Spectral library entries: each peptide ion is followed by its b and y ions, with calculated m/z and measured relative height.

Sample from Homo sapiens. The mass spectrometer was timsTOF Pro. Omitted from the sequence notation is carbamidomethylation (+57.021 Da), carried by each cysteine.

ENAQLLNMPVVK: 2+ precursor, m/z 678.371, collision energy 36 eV
- 556.273 (1.000) b5
- 687.386 (0.980) y6
- 913.554 (0.950) y8
- 800.470 (0.890) y7
- 443.188 (0.730) b4
- 1112.650 (0.720) y10
- 315.130 (0.600) b3
- 442.302 (0.480) y4
- 573.343 (0.420) y5
- 1041.613 (0.100) y9

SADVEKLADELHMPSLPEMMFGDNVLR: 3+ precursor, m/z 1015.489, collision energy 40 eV
- 654.825 (1.000) b12^2
- 929.457 (0.853) b9
- 1308.608 (0.798) y11
- 720.345 (0.743) b13^2
- 743.393 (0.679) b7
- 1208.079 (0.679) y21^2
- 1151.537 (0.642) y20^2
- 803.392 (0.605) y14^2
- 1439.683 (0.395) b13
- 1308.643 (0.312) b12
- 1171.584 (0.183) b11
- 868.930 (0.101) b16^2
- 868.912 (0.092) y15^2

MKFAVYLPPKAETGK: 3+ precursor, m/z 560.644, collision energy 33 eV
- 827.462 (1.000) y8
- 688.376 (0.916) b12^2
- 414.235 (0.831) y8^2
- 633.357 (0.810) y6
- 427.236 (0.591) b7^2
- 853.464 (0.324) b7
- 740.380 (0.289) b6
- 710.895 (0.260) y13^2
- 730.409 (0.148) y7